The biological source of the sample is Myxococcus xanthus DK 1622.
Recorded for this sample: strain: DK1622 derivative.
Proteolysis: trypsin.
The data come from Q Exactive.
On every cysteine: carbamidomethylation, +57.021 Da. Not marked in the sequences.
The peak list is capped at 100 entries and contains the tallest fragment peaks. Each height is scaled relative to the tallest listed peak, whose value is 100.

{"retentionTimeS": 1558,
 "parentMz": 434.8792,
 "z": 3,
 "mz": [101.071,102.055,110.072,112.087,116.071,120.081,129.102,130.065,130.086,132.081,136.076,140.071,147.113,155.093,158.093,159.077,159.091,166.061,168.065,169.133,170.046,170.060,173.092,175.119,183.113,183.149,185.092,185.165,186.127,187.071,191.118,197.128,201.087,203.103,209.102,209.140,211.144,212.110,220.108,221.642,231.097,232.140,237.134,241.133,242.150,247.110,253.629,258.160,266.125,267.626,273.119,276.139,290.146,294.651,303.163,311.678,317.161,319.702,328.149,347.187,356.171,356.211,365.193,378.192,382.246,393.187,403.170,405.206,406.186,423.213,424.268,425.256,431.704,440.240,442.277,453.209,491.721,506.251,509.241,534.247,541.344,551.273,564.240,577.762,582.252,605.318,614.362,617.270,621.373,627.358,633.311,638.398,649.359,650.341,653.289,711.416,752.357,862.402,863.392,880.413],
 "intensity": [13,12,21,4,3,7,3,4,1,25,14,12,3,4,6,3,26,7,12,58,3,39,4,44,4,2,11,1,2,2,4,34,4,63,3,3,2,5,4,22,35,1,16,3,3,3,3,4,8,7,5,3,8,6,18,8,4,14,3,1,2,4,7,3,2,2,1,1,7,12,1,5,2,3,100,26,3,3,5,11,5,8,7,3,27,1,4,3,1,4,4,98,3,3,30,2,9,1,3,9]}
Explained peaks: b(3)-H2O 2+ (203.103), y(1) (175.119), y(5) (653.289), y(4) (582.252), imm W (159.091), y(3) (453.209), imm H (110.072), imm Y (136.076), imm Q (101.071), b(3) (423.213), imm E (102.055), b(4)-NH3 (534.247), y(7) (880.413), y(6) (752.357), y(2) (290.146), b(4) (551.273), internal VHQ (365.193), b(4)-NH3 2+ (267.626), y(4)-H2O (564.240), y(1)-NH3 (158.093), y(2)-NH3 (273.119), y(8) 2+ (509.241), b(3) 2+ (212.110), b(5)-NH3 (633.311), b(5)-NH3 2+ (317.161), a(2) (258.160), imm R-NH3 (112.087), b(5) (650.341), b(4) 2+ (276.139), y(7)-NH3 (863.392), y(7)-H2O 2+ (431.704), y(7)-H2O (862.402), b(3)-H2O (405.206)
Match: WVHQVAEYDR
Confidence: almost certain
Other contenders: none
Modifications: none | Theoretical neutral mass: 1301.6153 Da | Error: +0.4 ppm | Share of listed intensity explained: 38% | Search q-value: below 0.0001 | Taxon: Myxococcus xanthus | Precursor neutral mass: 1301.616 Da | Order not shown by the fragments: W1-V2